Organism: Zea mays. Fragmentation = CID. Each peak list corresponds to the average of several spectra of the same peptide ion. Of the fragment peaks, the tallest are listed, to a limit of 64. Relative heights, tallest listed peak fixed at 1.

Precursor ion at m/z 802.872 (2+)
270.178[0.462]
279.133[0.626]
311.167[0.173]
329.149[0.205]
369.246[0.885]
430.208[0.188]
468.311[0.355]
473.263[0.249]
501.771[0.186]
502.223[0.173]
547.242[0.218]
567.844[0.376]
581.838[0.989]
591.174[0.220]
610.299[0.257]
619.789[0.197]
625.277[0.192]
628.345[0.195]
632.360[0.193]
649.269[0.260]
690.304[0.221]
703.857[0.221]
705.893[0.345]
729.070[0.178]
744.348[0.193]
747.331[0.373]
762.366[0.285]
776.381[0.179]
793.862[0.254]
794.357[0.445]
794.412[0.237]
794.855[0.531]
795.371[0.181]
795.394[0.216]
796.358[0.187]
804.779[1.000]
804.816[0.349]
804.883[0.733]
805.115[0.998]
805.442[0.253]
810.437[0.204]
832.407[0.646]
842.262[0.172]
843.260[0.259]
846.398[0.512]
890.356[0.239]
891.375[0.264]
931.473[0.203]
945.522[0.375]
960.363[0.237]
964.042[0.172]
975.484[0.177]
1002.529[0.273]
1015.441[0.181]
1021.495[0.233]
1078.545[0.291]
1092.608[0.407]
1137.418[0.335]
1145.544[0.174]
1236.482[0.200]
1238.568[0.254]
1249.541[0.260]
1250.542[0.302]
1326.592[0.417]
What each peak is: 279.133 [y(2) +PY], 547.242 [y(5) +GPN], 890.356 [y(9)], 1137.418 [y(11) +C[Carbamidomethyl]S], 1236.482 [y(12) +V], 270.178 [b(3) +GVL], 369.246 [b(4) +V], 468.311 [b(5) +V], 628.345 [b(6) +C[Carbamidomethyl]], 1326.592 [b(14)], 960.363 [y(10)-NH3], 793.862 [prec-H2O++], 794.357 [prec-NH3++], 794.855 [prec-NH3++ isotope]
Candidates, best first:
1) GVLVVC[Carbamidomethyl]SGGNDGPNPY, 0.90
Molecular formula: C68H105N19O24S | Order taken from the database: G1-L3, G8-D11, G12-N14, P15-Y16